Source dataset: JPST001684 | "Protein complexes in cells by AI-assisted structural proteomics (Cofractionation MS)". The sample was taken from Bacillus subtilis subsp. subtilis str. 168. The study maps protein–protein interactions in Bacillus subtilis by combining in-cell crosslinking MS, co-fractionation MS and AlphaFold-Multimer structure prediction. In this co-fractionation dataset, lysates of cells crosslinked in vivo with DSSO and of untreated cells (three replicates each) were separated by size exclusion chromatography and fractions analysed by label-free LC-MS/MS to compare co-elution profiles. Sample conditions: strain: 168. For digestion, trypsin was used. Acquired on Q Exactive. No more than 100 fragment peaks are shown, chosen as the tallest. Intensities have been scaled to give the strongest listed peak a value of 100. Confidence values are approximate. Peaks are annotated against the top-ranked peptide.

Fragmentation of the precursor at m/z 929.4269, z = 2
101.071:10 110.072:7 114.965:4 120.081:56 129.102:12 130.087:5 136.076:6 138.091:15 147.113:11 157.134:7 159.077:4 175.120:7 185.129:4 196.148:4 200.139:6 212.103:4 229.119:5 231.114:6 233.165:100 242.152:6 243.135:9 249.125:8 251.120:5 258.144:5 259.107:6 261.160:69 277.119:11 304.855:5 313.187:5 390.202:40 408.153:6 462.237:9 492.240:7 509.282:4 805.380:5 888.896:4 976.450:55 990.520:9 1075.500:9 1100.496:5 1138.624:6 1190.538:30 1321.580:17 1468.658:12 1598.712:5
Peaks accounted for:
101.071  imm(Q)
120.081  imm(F)
129.102  y1-H2O
130.087  y1-NH3
147.113  y1
233.165  a2
243.135  internal-IE
249.125  internal-EF-CO
258.144  y2-H2O
259.107  internal-EF-H2O
261.160  b2
277.119  internal-EF
390.202  b3
462.237  y3
805.380  y6
976.450  y8
1075.500  y9
1190.538  y10
1321.580  y11
1468.658  y12
Candidates, best first: {"FIEFMDVGNTNQWEK": "99%"}
Modified residues: none
Calculated monoisotopic mass: 1856.8403 Da
Share of listed intensity explained: 77%
Bond coverage: 9 of 14
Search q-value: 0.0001
Protein's organism: Bacillus subtilis
Residues whose order the peaks leave open: F1-I2, G8-N9, T10-Q12, W13-E14